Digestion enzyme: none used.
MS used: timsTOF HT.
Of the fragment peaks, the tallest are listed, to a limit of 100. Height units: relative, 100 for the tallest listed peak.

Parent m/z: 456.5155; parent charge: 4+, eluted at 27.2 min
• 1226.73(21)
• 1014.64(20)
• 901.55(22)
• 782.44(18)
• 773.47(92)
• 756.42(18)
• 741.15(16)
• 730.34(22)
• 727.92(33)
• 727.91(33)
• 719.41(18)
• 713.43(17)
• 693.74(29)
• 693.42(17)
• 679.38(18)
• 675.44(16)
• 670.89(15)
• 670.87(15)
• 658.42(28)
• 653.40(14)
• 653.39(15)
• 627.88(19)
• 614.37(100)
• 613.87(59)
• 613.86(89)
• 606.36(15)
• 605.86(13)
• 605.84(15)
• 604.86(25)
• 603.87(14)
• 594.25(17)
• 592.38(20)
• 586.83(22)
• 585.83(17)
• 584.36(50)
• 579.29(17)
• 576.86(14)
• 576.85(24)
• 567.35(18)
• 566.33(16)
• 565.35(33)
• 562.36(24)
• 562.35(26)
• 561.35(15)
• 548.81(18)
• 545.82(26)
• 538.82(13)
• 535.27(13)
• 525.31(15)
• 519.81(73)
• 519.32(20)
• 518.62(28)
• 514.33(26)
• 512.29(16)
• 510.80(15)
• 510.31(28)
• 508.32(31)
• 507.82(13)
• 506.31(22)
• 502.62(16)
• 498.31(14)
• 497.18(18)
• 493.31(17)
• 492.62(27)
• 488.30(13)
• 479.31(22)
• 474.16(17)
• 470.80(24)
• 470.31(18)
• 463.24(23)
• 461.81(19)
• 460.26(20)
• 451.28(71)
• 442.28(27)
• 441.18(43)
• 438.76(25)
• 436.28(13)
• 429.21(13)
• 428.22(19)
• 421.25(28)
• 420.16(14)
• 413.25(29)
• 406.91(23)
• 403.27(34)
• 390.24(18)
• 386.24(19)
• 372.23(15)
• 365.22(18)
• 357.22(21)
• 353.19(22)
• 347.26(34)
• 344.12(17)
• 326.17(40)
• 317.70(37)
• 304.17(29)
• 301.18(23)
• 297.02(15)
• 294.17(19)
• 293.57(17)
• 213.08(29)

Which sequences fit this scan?
TAPVPMPDLKNVRSKIG (confidence 0.90)

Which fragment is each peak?
y7 (773.47) | y11++ (613.86) | y8++ (451.28) | internal-PMPD (441.18) | internal-PDL (326.17) | y13++ (727.91) | y10++ (565.35) | y14+++ (518.62) | y8-H2O++ (442.28) | y11-H2O++ (604.86) | y8 (901.55) | y11 (1226.73) | y9 (1014.64) | y4-H2O (386.24) | internal-APVP (365.22) | y12++ (679.38) | y7-NH3 (756.42) | b6-H2O (579.29) | y12-NH3++ (670.87) | internal-KNVR (498.31) | y9++ (507.82)

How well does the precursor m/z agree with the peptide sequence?
The computed m/z is 456.5106; the error is therefore +10.6 ppm.